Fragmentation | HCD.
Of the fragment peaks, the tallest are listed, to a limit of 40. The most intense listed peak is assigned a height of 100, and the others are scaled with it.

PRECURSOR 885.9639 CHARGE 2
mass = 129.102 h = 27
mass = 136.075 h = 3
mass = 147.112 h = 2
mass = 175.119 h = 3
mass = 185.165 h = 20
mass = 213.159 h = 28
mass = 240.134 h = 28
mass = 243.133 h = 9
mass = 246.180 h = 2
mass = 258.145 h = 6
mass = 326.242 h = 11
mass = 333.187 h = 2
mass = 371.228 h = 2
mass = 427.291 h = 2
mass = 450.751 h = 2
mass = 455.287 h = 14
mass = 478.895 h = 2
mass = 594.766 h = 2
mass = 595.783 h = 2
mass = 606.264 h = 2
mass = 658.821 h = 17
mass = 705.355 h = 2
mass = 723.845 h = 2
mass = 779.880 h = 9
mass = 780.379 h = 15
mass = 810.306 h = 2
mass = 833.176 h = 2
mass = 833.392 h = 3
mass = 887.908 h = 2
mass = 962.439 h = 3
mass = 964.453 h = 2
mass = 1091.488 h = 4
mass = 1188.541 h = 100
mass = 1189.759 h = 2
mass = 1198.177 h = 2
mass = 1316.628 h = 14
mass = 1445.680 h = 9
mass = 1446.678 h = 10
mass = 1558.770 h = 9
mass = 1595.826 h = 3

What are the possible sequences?
VIIEKPEEQWWSAR
Certainty: 99%

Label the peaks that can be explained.
1188.541 is y9, 213.159 is b2, 240.134 is EK-H2O internal, 185.165 is a2, 658.821 is y10^2+, 780.379 is y12^2+ M+1, 1316.628 is y10, 455.287 is b4, 326.242 is b3, 1446.678 is y11 M+1, 779.880 is y12^2+, 1558.770 is y12, 243.133 is IE internal, 1445.680 is y11, 258.145 is EK internal, 1091.488 is y8, 833.392 is y6, 962.439 is y7, 175.119 is y1, 333.187 is y3, 427.291 is a4, 371.228 is IEK internal, 705.355 is y5, 594.766 is y9^2+

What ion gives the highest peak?
Peak at m/z 1188.541, assigned y9: the last 9 residues (PEEQWWSAR), charge 1+.

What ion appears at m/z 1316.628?
At m/z 1316.628 the ion is y10, which denotes the last 10 residues (KPEEQWWSAR), charge 1+.

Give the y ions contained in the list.
y1, y3, y5, y6, y7, y8, y9, y10, y11 and y12.

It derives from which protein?
Crk-like protein (CRKL, P46109), residues 151 to 164.